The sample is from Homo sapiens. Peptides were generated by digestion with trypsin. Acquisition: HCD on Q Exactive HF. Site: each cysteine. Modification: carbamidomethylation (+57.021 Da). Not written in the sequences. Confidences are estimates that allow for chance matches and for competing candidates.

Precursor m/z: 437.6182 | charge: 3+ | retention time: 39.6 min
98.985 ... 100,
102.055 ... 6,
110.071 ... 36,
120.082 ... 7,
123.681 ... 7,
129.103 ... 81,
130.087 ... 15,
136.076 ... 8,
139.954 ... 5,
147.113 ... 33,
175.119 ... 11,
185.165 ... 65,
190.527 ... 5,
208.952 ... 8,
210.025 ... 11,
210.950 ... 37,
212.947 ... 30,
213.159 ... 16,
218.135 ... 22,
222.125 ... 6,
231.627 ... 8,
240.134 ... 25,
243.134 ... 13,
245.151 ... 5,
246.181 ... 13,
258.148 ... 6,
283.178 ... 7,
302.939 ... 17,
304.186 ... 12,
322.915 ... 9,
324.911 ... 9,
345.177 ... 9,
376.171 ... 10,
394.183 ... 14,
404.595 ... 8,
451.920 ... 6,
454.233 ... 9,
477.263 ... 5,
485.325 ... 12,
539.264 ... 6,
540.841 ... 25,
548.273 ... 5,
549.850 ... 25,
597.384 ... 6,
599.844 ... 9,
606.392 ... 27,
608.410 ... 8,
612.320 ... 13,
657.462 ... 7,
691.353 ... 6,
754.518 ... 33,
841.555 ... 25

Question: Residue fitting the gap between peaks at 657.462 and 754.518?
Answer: The separation is 97.056, consistent with proline (P) at residue mass 97.053.

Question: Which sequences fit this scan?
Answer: {"VLEKSPGKLLVK": "firm"}

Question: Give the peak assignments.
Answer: 129.10 y1-H2O+, 185.17 a2+, 147.11 y1+, 754.52 y7+, 606.39 y11++, 540.84 y10-H2O++, 841.56 y8+, 549.85 y10++, 213.16 b2+, 130.09 y1-NH3+, 246.18 y2+, 485.33 y9++, 345.18 internal-EKS, 404.60 y11+++, 608.41 internal-PGKLLV, 657.46 y6+, 283.18 internal-PGK, 102.06 imm E, 597.38 y11-H2O++